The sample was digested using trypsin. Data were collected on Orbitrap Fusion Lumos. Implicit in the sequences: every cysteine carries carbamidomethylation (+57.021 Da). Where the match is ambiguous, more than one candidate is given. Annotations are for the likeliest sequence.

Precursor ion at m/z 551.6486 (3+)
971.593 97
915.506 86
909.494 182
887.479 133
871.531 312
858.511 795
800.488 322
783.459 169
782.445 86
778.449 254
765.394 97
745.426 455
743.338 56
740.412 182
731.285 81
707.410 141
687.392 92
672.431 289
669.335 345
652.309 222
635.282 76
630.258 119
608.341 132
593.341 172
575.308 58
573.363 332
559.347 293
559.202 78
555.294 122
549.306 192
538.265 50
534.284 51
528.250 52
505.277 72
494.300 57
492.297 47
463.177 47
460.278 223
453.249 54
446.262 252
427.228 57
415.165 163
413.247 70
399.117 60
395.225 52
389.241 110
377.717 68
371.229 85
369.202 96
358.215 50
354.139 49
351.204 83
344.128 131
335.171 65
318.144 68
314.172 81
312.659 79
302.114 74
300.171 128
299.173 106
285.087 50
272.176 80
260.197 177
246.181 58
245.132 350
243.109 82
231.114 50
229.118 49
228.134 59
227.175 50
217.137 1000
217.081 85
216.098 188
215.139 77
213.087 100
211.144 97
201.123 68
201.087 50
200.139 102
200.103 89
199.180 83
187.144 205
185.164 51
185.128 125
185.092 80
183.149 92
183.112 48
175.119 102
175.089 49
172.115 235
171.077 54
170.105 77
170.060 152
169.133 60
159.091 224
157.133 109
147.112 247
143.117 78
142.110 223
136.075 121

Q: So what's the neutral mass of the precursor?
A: 1651.924 Da, where the mass equals 3 times (m/z − 1.00728).

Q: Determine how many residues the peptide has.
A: It contains 15 residues.

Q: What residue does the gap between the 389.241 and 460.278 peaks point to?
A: The match is alanine (A): gap 71.037, residue mass 71.037.

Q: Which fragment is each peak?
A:
  669.335 b6
  573.363 y5
  800.488 y7
  871.531 y8
  672.431 y6
  147.112 y1
  460.278 y4
  652.309 b6-NH3
  260.197 y2
  783.459 y7-NH3
  185.128 b2
  555.294 b5
  389.241 y3
  157.133 a2
  299.173 b3
  765.394 b7-NH3
  371.229 y3-H2O
  314.172 int(LAE)
  427.228 b4
  538.265 b5-NH3

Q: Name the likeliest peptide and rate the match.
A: LANQQNIAQVLAELK
Certainty: 99%